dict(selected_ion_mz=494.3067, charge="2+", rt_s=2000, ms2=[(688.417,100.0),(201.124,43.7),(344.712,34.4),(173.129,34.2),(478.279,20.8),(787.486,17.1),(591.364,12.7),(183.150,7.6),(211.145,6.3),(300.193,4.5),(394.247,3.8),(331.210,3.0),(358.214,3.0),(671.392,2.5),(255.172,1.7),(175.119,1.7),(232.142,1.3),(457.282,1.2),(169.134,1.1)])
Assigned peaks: {"y1": 175.119, "y2": 232.142, "y3": 331.210, "y4": 478.279, "y5": 591.364, "y6": 688.417, "y6^2": 344.712, "y7": 787.486, "y7^2": 394.247, "b2": 201.124, "b3": 300.193, "y6-NH3": 671.392, "a2": 173.129, "internal PL-CO": 183.150, "internal PL": 211.145, "internal PLF": 358.214, "internal VPLF": 457.282}
First choice: SIVPLFVGR (0.99)
Theoretical neutral mass: 986.5913 Da | Error: +7.6 ppm | Cleavages seen: 7 of 8 | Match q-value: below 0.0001 | From protein: Lon protease (lon, Q72CE6) | Species: Nitratidesulfovibrio vulgaris | Observed mass: 986.599 Da

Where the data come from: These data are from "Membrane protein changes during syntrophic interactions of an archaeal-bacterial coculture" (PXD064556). Organisms in this study: Nitratidesulfovibrio vulgaris str. Hildenborough and Methanococcus maripaludis S2. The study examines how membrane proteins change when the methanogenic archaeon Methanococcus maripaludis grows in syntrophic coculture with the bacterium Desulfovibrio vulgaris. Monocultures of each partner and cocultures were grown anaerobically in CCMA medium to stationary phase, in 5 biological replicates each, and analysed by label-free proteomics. Sample details: material: whole cells; medium: CCMA medium, anaerobic, 37 °C; time: stationary phase. Enzyme used for proteolysis: trypsin. Acquisition: HCD on Orbitrap Exploris 480.